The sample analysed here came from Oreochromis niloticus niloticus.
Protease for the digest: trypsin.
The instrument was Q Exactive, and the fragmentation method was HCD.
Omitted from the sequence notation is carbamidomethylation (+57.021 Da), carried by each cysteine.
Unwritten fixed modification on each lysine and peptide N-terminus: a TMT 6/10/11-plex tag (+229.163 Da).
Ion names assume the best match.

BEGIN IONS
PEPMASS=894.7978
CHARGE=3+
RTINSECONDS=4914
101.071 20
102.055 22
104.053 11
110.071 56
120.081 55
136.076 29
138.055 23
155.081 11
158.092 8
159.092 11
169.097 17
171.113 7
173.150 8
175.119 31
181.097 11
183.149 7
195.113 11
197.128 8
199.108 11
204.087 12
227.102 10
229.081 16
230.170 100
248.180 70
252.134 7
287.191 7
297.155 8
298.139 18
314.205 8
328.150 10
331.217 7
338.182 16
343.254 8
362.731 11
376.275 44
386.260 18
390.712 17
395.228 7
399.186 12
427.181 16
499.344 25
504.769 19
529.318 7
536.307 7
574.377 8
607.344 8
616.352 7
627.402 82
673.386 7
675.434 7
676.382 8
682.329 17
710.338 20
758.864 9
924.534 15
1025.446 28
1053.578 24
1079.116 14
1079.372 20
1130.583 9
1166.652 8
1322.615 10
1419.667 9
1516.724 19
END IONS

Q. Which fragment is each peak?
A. 101.071 (imm(Q)); 102.055 (imm(E)); 104.053 (imm(M)); 136.076 (imm(Y)); 158.092 (y1-NH3); 159.092 (imm(W)); 175.119 (y1); 230.170 (tag ion); 287.191 (b1); 297.155 (int. QPA); 298.139 (int. PAE); 386.260 (b2); 395.228 (int. PPTV); 399.186 (y6(2+)); 427.181 (int. PAEE); 499.344 (b3); 627.402 (b4); 682.329 (y5); 710.338 (y12(2+)); 758.864 (y13(2+)); 924.534 (b7); 1025.446 (y8); 1053.578 (b8); 1166.652 (b9); 1322.615 (y11); 1419.667 (y12); 1516.724 (y13)

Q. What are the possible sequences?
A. GVIQPAEELPPPTVPMDYSWAR
Certainty: 0.99
Alternatives: none

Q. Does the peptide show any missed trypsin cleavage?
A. No, none.

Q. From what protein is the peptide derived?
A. ATP-citrate synthase (ACLY, I3IXL2), residues 814 to 835.

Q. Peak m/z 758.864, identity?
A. The ion y13(2+) accounts for m/z 758.864: the last 13 residues (PPPTVPMDYSWAR), charge 2+.